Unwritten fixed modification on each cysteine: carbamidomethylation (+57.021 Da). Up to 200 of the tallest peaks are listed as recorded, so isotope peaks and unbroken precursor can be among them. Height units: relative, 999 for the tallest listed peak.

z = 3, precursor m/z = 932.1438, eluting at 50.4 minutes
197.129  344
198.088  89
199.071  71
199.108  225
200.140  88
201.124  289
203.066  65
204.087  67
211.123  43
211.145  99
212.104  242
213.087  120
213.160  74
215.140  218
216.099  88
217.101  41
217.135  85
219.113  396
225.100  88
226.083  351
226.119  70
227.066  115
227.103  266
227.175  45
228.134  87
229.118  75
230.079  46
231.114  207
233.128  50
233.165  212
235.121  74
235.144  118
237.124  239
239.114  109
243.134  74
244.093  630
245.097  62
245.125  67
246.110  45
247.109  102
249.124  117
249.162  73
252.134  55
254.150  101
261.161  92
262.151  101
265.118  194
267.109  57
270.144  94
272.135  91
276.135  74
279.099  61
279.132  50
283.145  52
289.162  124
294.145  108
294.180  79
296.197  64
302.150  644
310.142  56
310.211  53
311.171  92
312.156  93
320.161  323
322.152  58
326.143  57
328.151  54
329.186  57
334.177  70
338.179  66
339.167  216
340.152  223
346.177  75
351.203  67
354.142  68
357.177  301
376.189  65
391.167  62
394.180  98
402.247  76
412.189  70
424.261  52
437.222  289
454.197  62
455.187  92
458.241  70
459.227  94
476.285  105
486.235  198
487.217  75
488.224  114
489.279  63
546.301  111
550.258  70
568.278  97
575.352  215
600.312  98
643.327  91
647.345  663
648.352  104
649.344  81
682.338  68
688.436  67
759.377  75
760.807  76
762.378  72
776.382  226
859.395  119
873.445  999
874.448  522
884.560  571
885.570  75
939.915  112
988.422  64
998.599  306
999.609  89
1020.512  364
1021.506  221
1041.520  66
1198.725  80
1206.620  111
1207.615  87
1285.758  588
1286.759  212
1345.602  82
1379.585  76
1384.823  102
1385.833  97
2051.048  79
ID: QDLFLYQTHSEILSVFPETGSLGGR
Conf.: 90%
Also possible: n/a
Modified residues: none
Molecular formula: C126H192N32O40
Explained intensity: 35%
Protein: Fibrocystin (PKHD1, P08F94)
Protein's organism: Homo sapiens
Annotated peaks: a2 = 216.099, b2-H2O = 226.083, b2-NH3 = 227.066, internal-LGG = 228.134, b2 = 244.093, b2 M+1 = 245.097, internal-TGS = 246.110, y3-NH3 = 272.135, y3 = 289.162, internal-PET-H2O = 310.142, internal-PET = 328.151, a3 = 329.186, internal-SVF = 334.177, b3-H2O = 339.167, b3-NH3 = 340.152, internal-HSE = 354.142, b3 = 357.177, internal-DLF = 376.189, y4 = 402.247, y9 2+ = 437.222, internal-THSE = 455.187, b4-H2O = 486.235, b4-NH3 = 487.217, y5 = 489.279, y6 = 546.301, y7 = 647.345, y7 M+1 = 648.352, b6-H2O = 762.378, y9 = 873.445, y9 M+1 = 874.448, y10 = 1020.512, y12 = 1206.620, y12 M+1 = 1207.615, b11-NH3 = 1345.602

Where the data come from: Sample source (organism): Homo sapiens. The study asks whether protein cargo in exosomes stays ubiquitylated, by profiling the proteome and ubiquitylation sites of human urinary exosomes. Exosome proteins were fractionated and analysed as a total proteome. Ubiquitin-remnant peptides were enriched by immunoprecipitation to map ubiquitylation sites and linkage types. Experimental condition: material: urinary exosomes. enzyme=trypsin. Note that fragmentation was by HCD.